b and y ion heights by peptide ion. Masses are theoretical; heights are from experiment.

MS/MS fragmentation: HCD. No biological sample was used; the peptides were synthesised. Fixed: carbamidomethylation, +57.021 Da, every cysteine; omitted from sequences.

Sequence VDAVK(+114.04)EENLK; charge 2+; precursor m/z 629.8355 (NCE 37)
147.113 22 y1
215.103 100 b2
260.197 11 y2
286.140 78 b3
374.240 23 y3
437.735 13 y6++
487.269 11 y7++
503.282 32 y4
632.325 68 y5
874.463 98 y6
973.531 27 y7
1044.568 20 y8
1159.595 15 y9

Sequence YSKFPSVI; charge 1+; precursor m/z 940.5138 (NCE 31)
231.170 9 y2
251.103 5 b2
318.202 3 y3
379.198 26 b3
415.255 59 y4
526.266 100 b4
562.324 22 y5
623.319 4 b5
690.419 6 y6
710.351 3 b6
809.419 14 b7

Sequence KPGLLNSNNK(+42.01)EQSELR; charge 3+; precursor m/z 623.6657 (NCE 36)
175.119 11 y1
226.155 4 b2
288.203 17 y2
396.261 4 b4
417.246 5 y3
466.246 1 y7++
504.278 21 y4
509.345 6 b5
554.809 3 b10++
623.388 100 b6
632.336 31 y5
710.420 4 b7
761.379 37 y6
824.462 5 b8
931.484 9 y7
938.505 15 b9
1045.527 4 y8
1237.654 2 b11